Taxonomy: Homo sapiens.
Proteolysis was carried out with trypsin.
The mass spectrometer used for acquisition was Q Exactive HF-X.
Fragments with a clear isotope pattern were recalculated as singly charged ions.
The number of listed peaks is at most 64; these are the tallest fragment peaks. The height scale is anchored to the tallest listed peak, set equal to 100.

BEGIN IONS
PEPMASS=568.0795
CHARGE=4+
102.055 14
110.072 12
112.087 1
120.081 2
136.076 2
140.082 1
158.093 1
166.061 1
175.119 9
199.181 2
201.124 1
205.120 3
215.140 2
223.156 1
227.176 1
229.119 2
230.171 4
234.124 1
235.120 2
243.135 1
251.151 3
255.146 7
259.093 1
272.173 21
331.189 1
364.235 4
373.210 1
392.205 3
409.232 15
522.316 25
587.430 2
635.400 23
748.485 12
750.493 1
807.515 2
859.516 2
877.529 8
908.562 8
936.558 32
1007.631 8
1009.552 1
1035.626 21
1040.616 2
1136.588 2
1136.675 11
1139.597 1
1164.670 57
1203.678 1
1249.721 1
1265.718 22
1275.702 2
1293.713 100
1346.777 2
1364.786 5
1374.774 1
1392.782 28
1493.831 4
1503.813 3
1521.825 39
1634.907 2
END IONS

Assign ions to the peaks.
b_7 1293.713, b_6 1164.670, b_9 1521.825, b_4 936.558, b_8 1392.782, y_4 522.316, y_5 635.400, a_7 1265.718, b_5 1035.626, y_2 272.173, y_3 409.232, Imm-E 102.055, Imm-H 110.072, y_6 748.485, a_6 1136.675, y_1 175.119, a_5 1007.631, y_7 877.529, a_4 908.562, y_2-NH3 255.146, a_8 1364.786, whole tag 230.171, int(LLH) 364.235, a_9 1493.831, y_3++ 205.120, int(LH) 251.151, y_3-NH3 392.205, b_9-H2O 1503.813, int(EV) 229.119, b_1 587.430, b_7-H2O 1275.702, int(IL-CO) 199.181, b_3 807.515, int(HP) 235.120, y_7-H2O 859.516, int(EI-CO) 215.140, Imm-Y 136.076, b_10 1634.907, int(EV-CO) 201.124, b_8-H2O 1374.774, int(EI) 243.135, b_2 750.493, y_1-NH3 158.093, int(LH-CO) 223.156, int(EE) 259.093, int(IL) 227.176, Imm-R-NH3 112.087

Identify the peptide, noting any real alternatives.
#1 [+229.1629]-K[+229.1629]YGEVEEVEILLHPR - 99%

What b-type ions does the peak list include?
b1, b2, b3, b4, b5, b6, b7, b8, b9 and b10.

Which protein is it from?
Histone-lysine N-methyltransferase SETD1A (SETD1A, O15047), residues 116 to 130.